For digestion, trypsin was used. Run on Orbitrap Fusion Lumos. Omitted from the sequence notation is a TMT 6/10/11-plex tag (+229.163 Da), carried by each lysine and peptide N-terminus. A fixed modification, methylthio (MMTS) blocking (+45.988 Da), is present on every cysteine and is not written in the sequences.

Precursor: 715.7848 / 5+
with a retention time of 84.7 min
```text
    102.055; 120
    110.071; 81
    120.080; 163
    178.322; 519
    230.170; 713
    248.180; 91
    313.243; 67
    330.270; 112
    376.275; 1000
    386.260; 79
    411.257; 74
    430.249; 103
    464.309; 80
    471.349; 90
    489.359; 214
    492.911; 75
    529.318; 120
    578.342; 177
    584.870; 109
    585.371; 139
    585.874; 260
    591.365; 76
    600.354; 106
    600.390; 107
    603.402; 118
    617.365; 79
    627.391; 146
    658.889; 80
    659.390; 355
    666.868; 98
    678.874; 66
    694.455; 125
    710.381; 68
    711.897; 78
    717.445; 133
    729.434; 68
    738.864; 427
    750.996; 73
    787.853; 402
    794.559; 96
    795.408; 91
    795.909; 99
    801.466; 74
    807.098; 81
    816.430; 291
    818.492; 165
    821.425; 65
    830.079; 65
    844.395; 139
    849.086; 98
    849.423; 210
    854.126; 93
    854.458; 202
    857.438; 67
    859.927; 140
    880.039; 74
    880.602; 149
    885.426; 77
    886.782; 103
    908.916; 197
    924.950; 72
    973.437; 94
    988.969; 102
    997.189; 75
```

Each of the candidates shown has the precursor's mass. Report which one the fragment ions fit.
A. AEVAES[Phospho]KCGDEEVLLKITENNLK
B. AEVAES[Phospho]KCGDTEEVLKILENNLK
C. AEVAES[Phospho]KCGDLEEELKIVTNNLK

The answer is C.

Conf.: secure, 99%
Labelled peaks: y1 at 376.28, whole tag at 230.17, b10-H3PO4^2 at 738.86, b10^2 at 787.85, y2 at 489.36, b16^3+i at 849.42, b12^2 at 908.92, b7-H3PO4^2 at 578.34, y5 at 818.49, b12-H3PO4^2 at 859.93, b11^2 at 844.40, y4 at 717.45, y8^2 at 694.46, immonium E at 102.06, b3 at 529.32, y3 at 603.40, int(ELK) at 600.39, b4 at 600.35, b17^3 at 886.78, b2 at 430.25, b14-H3PO4^2 at 988.97, b11-H3PO4^2+i at 795.91, b16^3 at 849.09, b13^2 at 973.44, b11-H3PO4^2 at 795.41, y2-H2O at 471.35, y5-NH3 at 801.47, y11^2 at 880.04, y9^2 at 751.00, int(EELK) at 729.43